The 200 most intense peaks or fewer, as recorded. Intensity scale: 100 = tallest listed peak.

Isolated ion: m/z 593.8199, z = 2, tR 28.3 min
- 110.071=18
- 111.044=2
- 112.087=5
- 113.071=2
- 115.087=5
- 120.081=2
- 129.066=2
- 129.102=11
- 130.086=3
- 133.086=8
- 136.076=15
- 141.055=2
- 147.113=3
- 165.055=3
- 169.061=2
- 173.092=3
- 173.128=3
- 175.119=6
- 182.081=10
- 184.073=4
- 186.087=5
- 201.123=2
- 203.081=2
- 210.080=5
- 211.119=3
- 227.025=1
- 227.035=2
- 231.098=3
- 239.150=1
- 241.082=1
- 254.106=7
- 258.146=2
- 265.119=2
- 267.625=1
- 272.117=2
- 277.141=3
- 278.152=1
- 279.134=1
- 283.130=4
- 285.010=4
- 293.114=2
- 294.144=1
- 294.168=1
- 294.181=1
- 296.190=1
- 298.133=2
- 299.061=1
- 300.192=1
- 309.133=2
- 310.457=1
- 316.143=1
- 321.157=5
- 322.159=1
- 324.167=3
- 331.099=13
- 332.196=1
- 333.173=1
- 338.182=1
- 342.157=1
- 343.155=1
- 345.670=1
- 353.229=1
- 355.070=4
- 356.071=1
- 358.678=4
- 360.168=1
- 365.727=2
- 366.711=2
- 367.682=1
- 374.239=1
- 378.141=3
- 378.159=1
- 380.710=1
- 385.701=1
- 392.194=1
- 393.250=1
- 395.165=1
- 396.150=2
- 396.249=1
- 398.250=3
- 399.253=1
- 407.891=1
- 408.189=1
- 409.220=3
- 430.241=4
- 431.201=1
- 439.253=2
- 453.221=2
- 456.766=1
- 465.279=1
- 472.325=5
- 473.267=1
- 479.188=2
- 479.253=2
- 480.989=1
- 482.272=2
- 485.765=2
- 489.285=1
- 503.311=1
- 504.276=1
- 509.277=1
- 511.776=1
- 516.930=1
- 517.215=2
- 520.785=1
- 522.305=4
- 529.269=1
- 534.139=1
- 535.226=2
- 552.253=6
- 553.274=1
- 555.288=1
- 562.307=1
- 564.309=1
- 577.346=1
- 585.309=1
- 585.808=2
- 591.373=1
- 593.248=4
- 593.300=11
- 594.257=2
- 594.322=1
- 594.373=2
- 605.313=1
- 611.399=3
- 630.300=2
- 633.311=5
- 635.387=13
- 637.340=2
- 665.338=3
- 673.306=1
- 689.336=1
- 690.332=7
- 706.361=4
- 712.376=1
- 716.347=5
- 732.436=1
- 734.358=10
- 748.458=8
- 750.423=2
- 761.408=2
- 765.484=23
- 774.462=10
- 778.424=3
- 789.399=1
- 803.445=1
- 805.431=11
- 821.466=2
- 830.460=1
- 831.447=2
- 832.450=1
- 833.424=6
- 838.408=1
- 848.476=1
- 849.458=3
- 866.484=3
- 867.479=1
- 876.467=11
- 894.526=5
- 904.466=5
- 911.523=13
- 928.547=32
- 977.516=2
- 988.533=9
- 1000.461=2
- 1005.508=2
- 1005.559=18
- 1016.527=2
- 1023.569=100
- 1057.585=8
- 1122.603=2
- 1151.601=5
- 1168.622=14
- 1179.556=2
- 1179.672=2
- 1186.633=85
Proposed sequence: EEHRLIARY (confidence 0.99)
Chemical formula: C52H83N17O15 | Monoisotopic mass: 1185.6255 Da | Precursor error: -0.2 ppm | Bonds covered: 8 of 8 | Residues the ladder does not order: none
Peak labels: 182.081 = y1; 338.182 = y2; 409.220 = y3; 522.305 = y4; 635.387 = y5; 396.249 = y6^2; 928.547 = y7; 1057.585 = y8; 396.150 = b3; 552.253 = b4; 665.338 = b5; 333.173 = b5^2; 778.424 = b6; 849.458 = b7; 1005.559 = b8; 321.157 = y2-17; 392.194 = y3-17; 774.462 = y6-17; 911.523 = y7-17; 520.785 = y8-17^2; 241.082 = b2-18; 378.141 = b3-18; 535.226 = b4-17; 267.625 = b4-18^2; 324.167 = b5-18^2; 380.710 = b6-18^2; 831.447 = b7-18; 988.533 = b8-17; 231.098 = a2; 637.340 = a5; 750.423 = a6; 821.466 = a7; 585.309 = parent-17^2; 1186.633 = parent; 110.071 = H immonium; 112.087 = R-17 immonium; 136.076 = Y immonium; 322.159 = y2-17+i; 832.450 = b7-18+i
Likely co-fragmented peptide: RQYGQTVATY (2+, m/z 593.80): 283.130 = y2; 633.311 = b5; 734.358 = b6; 833.424 = b7; 904.466 = b8; 1005.508 = b9

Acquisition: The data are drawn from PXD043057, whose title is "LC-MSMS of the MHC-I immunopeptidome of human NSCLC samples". Material from Homo sapiens was analysed. Recorded for this sample: material: lung tumor tissue; clinical group: non-small cell lung carcinoma; extract: MHC class I immunoprecipitation (W6/32), eluted peptides. Take into account that no protease digestion was applied to these peptides. What were the spectra measured on? orbitrap.